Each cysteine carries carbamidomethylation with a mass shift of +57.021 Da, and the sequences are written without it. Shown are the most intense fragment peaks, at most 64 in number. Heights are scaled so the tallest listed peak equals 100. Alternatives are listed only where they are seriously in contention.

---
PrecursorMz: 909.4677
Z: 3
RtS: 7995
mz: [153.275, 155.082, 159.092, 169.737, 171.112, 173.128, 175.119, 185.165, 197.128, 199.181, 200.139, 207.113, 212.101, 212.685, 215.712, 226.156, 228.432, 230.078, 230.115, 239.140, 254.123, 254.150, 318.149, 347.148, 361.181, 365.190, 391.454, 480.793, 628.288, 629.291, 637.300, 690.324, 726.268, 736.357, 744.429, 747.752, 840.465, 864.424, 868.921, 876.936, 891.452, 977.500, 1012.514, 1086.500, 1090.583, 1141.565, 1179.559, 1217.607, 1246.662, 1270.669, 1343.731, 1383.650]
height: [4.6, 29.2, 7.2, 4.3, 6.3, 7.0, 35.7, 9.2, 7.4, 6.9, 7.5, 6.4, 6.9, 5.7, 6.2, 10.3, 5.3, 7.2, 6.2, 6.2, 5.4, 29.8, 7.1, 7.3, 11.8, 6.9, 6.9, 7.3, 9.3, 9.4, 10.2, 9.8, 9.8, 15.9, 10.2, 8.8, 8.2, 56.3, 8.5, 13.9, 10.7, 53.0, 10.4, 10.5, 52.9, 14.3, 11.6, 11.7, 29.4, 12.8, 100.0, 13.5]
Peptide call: KTQVFSTYADNQPGVLIQVFEGER (90%)
Molecular formula: C122H188N32O39
Monoisotopic mass: 2725.3711 Da
Precursor mass error: +3.7 ppm
Share of listed intensity explained: 61%
Bond coverage: 10 of 23
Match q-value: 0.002
Neutral mass: 2725.381 Da
Identified fragments:
175.119 → y1
361.181 → y3
637.300 → y5
736.357 → y6
864.424 → y7
977.500 → y8
1090.583 → y9
1246.662 → y11
1343.731 → y12
1141.565 → b10
1383.650 → b12
155.082 → internal PG
212.101 → internal TQ-H2O
230.078 → internal DN
230.115 → internal TQ
254.150 → internal PGV

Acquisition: The digest was prepared with trypsin. Instrument used: Q Exactive. Fragmentation used: HCD.